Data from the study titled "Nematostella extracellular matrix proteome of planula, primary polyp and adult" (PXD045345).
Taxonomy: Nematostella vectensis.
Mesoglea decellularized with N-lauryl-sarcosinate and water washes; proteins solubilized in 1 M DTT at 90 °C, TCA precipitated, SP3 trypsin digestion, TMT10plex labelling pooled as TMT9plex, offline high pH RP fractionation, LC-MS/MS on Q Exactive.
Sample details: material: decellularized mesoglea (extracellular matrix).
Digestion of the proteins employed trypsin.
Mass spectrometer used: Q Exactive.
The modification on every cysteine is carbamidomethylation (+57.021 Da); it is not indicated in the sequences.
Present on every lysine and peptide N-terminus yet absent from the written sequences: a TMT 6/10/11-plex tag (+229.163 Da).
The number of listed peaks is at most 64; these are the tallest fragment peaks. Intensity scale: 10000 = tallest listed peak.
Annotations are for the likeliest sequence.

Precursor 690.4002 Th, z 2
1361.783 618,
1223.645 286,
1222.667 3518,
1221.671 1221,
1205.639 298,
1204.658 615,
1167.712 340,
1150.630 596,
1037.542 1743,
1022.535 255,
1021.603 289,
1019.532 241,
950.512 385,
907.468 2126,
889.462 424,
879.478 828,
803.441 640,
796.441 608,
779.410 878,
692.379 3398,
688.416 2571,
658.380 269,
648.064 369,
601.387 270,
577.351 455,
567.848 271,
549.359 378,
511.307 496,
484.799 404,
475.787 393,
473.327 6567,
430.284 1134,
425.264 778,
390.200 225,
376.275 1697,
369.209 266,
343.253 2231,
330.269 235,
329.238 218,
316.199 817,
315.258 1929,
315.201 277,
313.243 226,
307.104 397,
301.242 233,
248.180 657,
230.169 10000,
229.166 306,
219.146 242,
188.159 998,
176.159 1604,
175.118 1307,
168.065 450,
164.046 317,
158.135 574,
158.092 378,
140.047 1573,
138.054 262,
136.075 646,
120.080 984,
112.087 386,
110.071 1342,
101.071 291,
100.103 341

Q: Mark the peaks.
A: y1 +K at 376.275; y2 +P at 473.327; y3 +Q at 601.387; y4 +S at 688.416; y5 +D at 803.441; y6 +F at 950.512; y7 +S at 1037.542; b1 +I at 343.253; b2 +S at 430.284; b3 +F at 577.351; b4 +D at 692.379; b5 +S at 779.410; b6 +Q at 907.468; y7-H2O at 1019.532; b6-H2O at 889.462; a1 at 315.258; a3 at 549.359; a6 at 879.478; immonium Q at 101.071; immonium F at 120.080; tag ion at 230.169

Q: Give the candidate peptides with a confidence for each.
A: ISFDSQPK [firm, 99%]